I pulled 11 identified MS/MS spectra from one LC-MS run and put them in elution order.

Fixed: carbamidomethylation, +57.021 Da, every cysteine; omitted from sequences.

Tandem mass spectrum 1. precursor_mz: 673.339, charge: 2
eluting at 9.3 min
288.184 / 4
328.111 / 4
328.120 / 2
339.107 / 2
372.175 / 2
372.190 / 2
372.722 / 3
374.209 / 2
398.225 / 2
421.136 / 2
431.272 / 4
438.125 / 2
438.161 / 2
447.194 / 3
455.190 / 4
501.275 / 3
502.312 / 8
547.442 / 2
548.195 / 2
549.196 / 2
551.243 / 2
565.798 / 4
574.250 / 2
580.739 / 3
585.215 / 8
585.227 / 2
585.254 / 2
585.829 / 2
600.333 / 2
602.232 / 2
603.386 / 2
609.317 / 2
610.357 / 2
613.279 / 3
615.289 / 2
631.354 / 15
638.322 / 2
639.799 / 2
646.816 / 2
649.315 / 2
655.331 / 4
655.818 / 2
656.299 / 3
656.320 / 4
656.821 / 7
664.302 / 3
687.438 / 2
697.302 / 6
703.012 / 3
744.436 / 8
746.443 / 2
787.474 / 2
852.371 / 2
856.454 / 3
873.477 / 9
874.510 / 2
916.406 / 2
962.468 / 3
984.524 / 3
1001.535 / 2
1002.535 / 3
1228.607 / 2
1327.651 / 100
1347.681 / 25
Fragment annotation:
b3-NH3+: 328.11
int EIE: 372.18
y6++: 372.72
y3+: 431.27
b4-H2O+: 455.19
y8++: 501.28
y4+: 502.31
y9++: 565.80
a5+: 574.25
b5-NH3+: 585.22
b5+: 602.23
y10++: 609.32
y5+: 631.35
b6-H2O+: 697.30
y6+: 744.44
y7-NH3+: 856.45
y7+: 873.48
y8-NH3+: 984.52
y8+: 1001.54
Plausible peptides:
- QSEQEIEAQRK	99%
Neutral mass: 1344.663 Da

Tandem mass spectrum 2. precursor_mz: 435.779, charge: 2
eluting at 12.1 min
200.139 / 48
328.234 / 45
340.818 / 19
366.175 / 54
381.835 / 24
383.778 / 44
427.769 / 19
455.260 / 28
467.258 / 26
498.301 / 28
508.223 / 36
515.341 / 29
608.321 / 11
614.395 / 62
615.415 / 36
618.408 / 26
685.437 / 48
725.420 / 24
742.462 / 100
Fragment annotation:
b5-NH3+: 467.26
y4-NH3+: 498.30
y5+: 614.40
y6+: 685.44
y7-NH3+: 725.42
y7+: 742.46
Plausible peptides:
- KGAVQVIR	90%
Neutral mass: 869.543 Da

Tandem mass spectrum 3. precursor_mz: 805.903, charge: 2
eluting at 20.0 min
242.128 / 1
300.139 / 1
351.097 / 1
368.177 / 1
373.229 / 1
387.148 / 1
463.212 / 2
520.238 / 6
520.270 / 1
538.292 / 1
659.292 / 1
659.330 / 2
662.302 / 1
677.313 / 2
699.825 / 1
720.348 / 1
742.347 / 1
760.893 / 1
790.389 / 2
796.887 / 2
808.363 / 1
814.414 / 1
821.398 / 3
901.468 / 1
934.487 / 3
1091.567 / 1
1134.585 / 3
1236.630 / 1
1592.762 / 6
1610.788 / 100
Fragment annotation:
b2-H2O+: 242.13
b3-NH3+: 300.14
y4+: 463.21
y5+: 520.24
b6-H2O+: 659.29
b6+: 677.31
y7+: 720.35
b7+: 790.39
parent-H2O++: 796.89
y8+: 821.40
y9+: 934.49
b10+: 1091.57
y11+: 1134.59
parent+: 1610.79
Plausible peptides:
- KMGCTVITTVGSNDK	90%
Neutral mass: 1609.791 Da

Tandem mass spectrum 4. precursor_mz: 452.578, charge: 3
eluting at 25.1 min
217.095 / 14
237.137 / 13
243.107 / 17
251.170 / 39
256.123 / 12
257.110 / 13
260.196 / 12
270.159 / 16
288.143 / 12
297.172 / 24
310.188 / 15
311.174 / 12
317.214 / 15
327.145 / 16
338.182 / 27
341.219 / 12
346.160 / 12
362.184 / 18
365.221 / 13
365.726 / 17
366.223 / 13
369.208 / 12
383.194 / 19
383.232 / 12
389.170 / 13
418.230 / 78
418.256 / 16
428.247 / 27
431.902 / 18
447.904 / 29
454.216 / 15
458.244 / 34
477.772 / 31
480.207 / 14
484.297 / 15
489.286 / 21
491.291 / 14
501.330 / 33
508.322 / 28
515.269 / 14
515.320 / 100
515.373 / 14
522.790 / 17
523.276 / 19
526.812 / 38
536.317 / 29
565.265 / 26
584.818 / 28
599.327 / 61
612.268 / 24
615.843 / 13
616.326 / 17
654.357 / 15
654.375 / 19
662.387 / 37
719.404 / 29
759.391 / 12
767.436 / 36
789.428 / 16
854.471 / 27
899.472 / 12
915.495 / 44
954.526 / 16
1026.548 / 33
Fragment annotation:
y4+: 418.23
y10++: 526.81
y6+: 654.36
y7+: 767.44
y8+: 854.47
Plausible peptides:
- TSDVVSLHVPSSK	90%
Neutral mass: 1354.712 Da
Likely co-fragmented peptide: GGAGFPTGLK/2 at m/z 452.75, with b4+ 243.11, y2+ 260.20, y5+ 515.32, y6+ 662.39, y7+ 719.40

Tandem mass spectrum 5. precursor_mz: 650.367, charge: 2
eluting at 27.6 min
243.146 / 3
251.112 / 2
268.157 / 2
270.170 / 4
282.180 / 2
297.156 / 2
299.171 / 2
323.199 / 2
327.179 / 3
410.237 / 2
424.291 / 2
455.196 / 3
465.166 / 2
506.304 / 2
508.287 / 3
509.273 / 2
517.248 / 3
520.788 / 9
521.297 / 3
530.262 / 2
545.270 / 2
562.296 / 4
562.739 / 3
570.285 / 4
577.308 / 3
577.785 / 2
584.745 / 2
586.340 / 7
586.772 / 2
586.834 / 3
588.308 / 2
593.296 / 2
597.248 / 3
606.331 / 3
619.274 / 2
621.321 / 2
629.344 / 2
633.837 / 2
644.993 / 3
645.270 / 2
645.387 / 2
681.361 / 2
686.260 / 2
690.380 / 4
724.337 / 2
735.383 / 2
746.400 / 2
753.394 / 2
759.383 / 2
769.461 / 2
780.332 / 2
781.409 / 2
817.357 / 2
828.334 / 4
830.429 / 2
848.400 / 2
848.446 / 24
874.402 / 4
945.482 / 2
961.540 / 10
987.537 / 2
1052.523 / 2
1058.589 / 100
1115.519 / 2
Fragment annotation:
y2-H2O+: 243.15
y11-H2O++: 520.79
y12++: 586.34
y7+: 690.38
y9+: 848.45
y10+: 961.54
y11+: 1058.59
Plausible peptides:
- AGLPLGTGATTVNK	90%
Neutral mass: 1298.719 Da

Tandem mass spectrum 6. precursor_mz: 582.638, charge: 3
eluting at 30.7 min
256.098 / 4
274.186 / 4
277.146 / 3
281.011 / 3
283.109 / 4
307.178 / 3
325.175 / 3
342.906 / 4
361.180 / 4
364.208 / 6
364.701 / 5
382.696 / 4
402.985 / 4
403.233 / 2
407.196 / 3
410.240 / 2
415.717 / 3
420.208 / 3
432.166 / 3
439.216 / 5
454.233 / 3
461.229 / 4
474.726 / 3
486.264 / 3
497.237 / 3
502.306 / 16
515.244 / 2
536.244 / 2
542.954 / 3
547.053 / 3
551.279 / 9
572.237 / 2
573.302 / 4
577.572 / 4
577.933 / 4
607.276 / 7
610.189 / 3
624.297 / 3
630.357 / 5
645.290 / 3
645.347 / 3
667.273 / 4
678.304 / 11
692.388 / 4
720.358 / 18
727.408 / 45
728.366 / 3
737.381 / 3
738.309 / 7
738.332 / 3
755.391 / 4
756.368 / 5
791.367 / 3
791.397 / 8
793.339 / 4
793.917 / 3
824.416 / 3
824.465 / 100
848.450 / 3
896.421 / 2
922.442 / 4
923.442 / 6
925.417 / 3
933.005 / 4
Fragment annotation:
y2+: 274.19
y6++: 364.21
y3+: 403.23
b3+: 407.20
int PQVE: 454.23
y4+: 502.31
b4+: 536.24
y5+: 630.36
b6+: 720.36
y6+: 727.41
b7+: 791.40
y7+: 824.47
b8+: 922.44
Plausible peptides:
- YDKEIAAMPPQVEVR	98%
Neutral mass: 1744.892 Da

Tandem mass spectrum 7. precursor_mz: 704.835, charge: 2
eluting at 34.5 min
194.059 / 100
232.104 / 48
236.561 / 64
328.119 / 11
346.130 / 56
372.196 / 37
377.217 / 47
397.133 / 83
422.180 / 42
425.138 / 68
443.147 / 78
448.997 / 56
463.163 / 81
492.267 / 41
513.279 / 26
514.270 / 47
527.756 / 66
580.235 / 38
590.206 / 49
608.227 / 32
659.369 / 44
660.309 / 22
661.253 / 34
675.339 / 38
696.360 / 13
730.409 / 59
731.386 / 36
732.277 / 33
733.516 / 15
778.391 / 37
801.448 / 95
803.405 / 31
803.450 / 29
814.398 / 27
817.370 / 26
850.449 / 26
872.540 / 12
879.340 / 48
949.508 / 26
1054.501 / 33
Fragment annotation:
b3-H2O+: 328.12
b3+: 346.13
b4-H2O+: 443.15
b5-H2O+: 590.21
b5+: 608.23
y7+: 659.37
b6-H2O+: 661.25
y8+: 730.41
b7-H2O+: 732.28
y9+: 801.45
b8+: 879.34
Plausible peptides:
- EESDFAAEVAAAAK	90%
Neutral mass: 1407.655 Da

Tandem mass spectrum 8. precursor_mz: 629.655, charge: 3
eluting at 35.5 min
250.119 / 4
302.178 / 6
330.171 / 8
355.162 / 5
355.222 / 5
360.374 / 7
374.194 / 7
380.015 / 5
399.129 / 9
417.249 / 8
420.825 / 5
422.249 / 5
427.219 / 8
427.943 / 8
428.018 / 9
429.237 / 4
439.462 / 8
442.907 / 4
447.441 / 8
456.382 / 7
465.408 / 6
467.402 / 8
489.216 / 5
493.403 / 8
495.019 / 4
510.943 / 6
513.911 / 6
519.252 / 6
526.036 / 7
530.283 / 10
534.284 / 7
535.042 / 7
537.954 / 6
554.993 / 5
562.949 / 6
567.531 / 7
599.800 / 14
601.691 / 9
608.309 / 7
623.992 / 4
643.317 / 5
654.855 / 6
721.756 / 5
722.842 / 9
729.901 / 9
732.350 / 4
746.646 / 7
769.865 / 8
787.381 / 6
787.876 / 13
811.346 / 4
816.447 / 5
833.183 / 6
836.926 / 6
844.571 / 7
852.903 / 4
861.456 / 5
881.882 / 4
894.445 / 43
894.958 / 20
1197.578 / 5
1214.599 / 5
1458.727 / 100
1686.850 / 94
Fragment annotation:
int QPE: 355.16
y3+: 417.25
int TLDP: 427.22
b4+: 429.24
y14+++: 562.95
y5-H2O+: 643.32
y6+: 732.35
y13++: 787.38
y15++: 894.45
y10-NH3+: 1197.58
y10+: 1214.60
y12+: 1458.73
y14+: 1686.85
Plausible peptides:
- VTLDPFQPEKAEDIER	90%
Neutral mass: 1885.943 Da

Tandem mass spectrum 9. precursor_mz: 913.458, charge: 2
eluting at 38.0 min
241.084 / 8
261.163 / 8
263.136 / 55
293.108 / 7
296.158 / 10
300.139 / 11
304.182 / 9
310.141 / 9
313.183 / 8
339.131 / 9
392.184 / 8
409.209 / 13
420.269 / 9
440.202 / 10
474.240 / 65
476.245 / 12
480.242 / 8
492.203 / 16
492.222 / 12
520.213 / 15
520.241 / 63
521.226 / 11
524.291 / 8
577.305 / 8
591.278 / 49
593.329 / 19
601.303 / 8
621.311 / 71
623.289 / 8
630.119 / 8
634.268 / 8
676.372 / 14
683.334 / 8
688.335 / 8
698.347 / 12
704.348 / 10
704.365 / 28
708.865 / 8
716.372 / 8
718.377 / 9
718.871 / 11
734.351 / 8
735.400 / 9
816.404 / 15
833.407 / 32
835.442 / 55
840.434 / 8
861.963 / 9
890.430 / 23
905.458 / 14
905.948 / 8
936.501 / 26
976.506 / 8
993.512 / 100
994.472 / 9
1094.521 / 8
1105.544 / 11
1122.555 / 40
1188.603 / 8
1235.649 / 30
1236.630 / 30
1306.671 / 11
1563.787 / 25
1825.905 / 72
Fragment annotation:
b2+: 263.14
b3+: 392.18
y4+: 474.24
b4+: 520.24
b5+: 591.28
y5+: 621.31
a6+: 676.37
b6+: 704.37
y13-H2O++: 708.87
b7+: 833.41
y7+: 835.44
b8+: 890.43
y8+: 936.50
y9+: 993.51
y10-NH3+: 1105.54
y10+: 1122.56
y11+: 1235.65
y12+: 1306.67
y14+: 1563.79
parent+: 1825.91
Plausible peptides:
- VYEQALEGTTLFGNQR	99%
Neutral mass: 1824.901 Da

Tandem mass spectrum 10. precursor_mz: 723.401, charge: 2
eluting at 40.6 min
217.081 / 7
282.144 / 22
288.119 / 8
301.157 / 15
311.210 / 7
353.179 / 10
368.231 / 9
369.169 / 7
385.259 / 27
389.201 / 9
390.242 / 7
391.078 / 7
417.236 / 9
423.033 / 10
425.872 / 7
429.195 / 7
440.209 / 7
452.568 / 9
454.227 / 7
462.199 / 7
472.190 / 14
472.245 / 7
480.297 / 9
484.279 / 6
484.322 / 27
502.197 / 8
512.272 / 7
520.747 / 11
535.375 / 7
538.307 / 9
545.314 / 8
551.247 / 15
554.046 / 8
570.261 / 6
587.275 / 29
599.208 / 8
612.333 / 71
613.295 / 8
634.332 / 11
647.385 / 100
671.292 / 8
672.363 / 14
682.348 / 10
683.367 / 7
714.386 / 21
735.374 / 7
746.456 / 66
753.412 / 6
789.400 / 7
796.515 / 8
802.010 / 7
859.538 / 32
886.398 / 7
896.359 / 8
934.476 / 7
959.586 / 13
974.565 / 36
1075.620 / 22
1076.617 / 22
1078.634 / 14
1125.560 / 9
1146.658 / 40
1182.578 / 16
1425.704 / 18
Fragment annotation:
int TD: 217.08
b3-H2O+: 282.14
int ATD: 288.12
b4-H2O+: 353.18
y3-NH3+: 368.23
y3+: 385.26
b5-H2O+: 454.23
b5+: 472.25
y4+: 484.32
y9++: 538.31
b6+: 587.28
y5+: 647.39
b7-H2O+: 682.35
parent-H2O++: 714.39
y6+: 746.46
y7+: 859.54
y8+: 974.57
y9+: 1075.62
y9+ 13C: 1076.62
y10+: 1146.66
Plausible peptides:
- EAVATDIVYVPLR	99%
Neutral mass: 1444.787 Da

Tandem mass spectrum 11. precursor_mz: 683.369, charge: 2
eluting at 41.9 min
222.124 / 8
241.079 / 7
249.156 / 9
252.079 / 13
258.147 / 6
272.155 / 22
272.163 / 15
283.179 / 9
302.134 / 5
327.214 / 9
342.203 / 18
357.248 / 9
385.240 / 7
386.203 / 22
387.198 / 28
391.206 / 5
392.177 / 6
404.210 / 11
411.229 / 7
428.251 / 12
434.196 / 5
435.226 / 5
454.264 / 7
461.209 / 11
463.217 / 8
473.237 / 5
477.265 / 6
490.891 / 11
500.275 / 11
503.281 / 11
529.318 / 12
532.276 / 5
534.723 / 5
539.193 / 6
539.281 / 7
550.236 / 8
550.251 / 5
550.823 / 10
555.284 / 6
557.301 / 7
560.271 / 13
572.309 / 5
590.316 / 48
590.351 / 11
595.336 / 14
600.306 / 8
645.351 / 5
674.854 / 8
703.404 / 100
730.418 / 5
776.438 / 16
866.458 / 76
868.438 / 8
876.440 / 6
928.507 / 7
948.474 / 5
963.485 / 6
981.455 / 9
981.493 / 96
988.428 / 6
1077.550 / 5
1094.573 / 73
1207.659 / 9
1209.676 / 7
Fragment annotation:
y2-H2O+: 258.15
b3+: 272.16
int LLD: 342.20
a4+: 357.25
b4+: 385.24
y3-H2O+: 386.20
y3+: 404.21
int LSVQ: 428.25
b5+: 500.28
y4+: 503.28
y9-NH3++: 539.28
y5-H2O+: 572.31
y5+: 590.32
y10-H2O++: 595.34
parent-NH3++: 674.85
y6+: 703.40
y7+: 866.46
y8-H2O+: 963.49
y8+: 981.49
y9-NH3+: 1077.55
y9+: 1094.57
y10+: 1207.66
Plausible peptides:
- SALLDYLSVQEK	99%
Neutral mass: 1364.723 Da

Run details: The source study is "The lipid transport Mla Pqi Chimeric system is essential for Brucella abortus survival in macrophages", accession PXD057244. The specimen is from Brucella abortus. Cells lysed with DDM buffer and sonicated; avidin blocking; MpcA-StrepTag affinity purification on MagStrep XT beads; FASP tryptic digestion; LC-MS/MS on a timsTOF Pro. The sample: material: cell lysate; extract: Strep-tag affinity pull-down of MpcA (MagStrep XT beads). Proteins were proteolysed with trypsin. For these measurements the instrument was timsTOF Pro.